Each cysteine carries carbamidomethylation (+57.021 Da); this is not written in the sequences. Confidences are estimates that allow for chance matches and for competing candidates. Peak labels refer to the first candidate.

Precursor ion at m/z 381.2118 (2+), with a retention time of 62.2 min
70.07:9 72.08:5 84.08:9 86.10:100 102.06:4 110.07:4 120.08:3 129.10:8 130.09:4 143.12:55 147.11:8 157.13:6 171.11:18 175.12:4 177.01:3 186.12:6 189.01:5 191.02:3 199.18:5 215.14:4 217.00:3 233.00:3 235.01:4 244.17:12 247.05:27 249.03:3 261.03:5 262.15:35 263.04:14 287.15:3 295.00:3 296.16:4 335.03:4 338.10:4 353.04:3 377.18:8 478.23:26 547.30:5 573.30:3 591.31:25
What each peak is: 175.12 y1; 262.15 y2; 377.18 y3; 478.23 y4; 591.31 y5; 296.16 y5^2; 171.11 b2; 573.30 y5-H2O; 287.15 y5-H2O^2; 143.12 a2; 215.14 int(LT); 86.10 imm L/I
Candidates:
* GLLTDSR: 99%
Explained intensity: 63%; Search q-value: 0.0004; Measured neutral mass: 760.409 Da

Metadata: Sample source (organism): Saccharomyces cerevisiae. Conditions of this sample: treatment: anti-FLAG pull-down (bait Xrn1-FLAG); extract: SDS-PAGE in-gel tryptic digest. Proteolytic enzyme: trypsin. Instrument and fragmentation method: Q Exactive, HCD.